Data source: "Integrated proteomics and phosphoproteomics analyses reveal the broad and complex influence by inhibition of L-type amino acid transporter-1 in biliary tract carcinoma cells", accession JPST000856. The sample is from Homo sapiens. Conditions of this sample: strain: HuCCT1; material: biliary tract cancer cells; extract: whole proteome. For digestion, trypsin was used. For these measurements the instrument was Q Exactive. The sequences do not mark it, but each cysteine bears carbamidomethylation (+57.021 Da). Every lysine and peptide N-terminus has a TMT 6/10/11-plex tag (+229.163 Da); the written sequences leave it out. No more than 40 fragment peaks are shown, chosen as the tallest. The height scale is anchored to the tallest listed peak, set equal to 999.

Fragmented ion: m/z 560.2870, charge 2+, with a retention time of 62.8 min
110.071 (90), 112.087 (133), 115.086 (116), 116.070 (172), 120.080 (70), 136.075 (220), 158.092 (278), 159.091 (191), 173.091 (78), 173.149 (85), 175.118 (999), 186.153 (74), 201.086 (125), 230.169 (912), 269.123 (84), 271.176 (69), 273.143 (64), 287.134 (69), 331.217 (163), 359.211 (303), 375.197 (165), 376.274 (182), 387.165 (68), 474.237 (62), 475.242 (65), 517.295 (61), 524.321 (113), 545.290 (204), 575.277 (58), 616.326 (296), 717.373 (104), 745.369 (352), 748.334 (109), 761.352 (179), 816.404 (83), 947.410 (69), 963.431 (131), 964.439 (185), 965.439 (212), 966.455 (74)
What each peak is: 175.118 (y(1)), 230.169 (tag ion), 745.369 (b(4)), 359.211 (b(1)), 616.326 (b(3)), 158.092 (y(1)-NH3), 545.290 (b(2)), 159.091 (Imm-W), 761.352 (y(6)), 375.197 (y(3)), 331.217 (a(1)), 112.087 (Imm-R-NH3), 201.086 (internal AE), 717.373 (a(4)), 816.404 (b(5)), 173.091 (internal AE-CO), 287.134 (y(2)-NH3), 387.165 (internal WAE), 517.295 (a(2)), 575.277 (y(5))
Sequence: EWAEAQ(deam)R
Match confidence: 99%
Also possible: nothing close
PTMs: deamidation on Q6
Formula: C46[13C]4H75N12[15N]O16
Precursor mass error: +3.1 ppm
Share of listed intensity explained: 68%
From protein: Laminin subunit alpha-3 (LAMA3, Q16787)
Precursor neutral mass: 1118.559 Da
Stretches of unproven order: none